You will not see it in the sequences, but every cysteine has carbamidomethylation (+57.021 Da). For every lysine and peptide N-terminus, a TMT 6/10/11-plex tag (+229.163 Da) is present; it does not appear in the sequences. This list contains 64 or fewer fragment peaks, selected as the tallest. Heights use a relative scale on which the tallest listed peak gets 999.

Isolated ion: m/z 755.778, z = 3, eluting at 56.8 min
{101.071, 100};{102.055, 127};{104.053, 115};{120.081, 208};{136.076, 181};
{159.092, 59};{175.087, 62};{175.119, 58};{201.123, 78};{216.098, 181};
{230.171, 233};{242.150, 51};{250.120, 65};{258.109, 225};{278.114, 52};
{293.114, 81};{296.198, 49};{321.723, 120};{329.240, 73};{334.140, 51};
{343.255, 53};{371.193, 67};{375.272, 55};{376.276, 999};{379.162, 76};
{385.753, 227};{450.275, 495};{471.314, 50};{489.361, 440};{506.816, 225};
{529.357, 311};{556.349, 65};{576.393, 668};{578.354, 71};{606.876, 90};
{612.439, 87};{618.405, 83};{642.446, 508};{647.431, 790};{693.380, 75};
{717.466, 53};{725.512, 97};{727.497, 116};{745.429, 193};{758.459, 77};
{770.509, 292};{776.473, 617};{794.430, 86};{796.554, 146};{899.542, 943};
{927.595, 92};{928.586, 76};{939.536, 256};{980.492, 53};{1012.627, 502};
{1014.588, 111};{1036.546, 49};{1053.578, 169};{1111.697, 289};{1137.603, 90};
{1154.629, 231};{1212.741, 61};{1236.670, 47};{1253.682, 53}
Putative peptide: VSIIQELVTNYEASLK [very strong, 99%]
Monoisotopic mass: 2264.3033 Da
Explained intensity: 70%
From protein: RCG36843 (Naa16, A6HTY9)
Residues: 339-354
Taxon: Rattus norvegicus
Stretches of unproven order: S2-I3, Q5-E6
Fragment annotation:
| m/z | ion |
|---|---|
| 376.28 | y1 |
| 489.36 | y2 |
| 576.39 | y3 |
| 647.43 | y4 |
| 776.47 | y5 |
| 939.54 | y6 |
| 1053.58 | y7 |
| 1154.63 | y8 |
| 329.24 | b1 |
| 529.36 | b3 |
| 642.45 | b4 |
| 899.54 | b6 |
| 1012.63 | b7 |
| 1111.70 | b8 |
| 1212.74 | b9 |
| 758.46 | y5-H2O |
| 1036.55 | y7-NH3 |
| 1137.60 | y8-NH3 |
| 1236.67 | y9-NH3 |
| 201.12 | SI internal |
| 216.10 | TN internal |
| 242.15 | IQ internal |
| 250.12 | NY-CO internal |
| 258.11 | QE internal |
| 278.11 | NY internal |
| 293.11 | YE internal |
| 371.19 | IQE internal |
| 379.16 | TNY internal |
| 101.07 | imm(Q) |
| 102.06 | imm(E) |
| 136.08 | imm(Y) |
| 230.17 | tag ion |

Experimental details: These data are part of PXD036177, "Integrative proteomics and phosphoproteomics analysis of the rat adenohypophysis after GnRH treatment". Sampled organism(s): Rattus norvegicus. Conditions of this sample: material: adenohypophysis; multiplexed conditions: negative control and GnRH (gonadorelin) treated. The proteins had been digested by trypsin. Acquired on Q Exactive HF with HCD.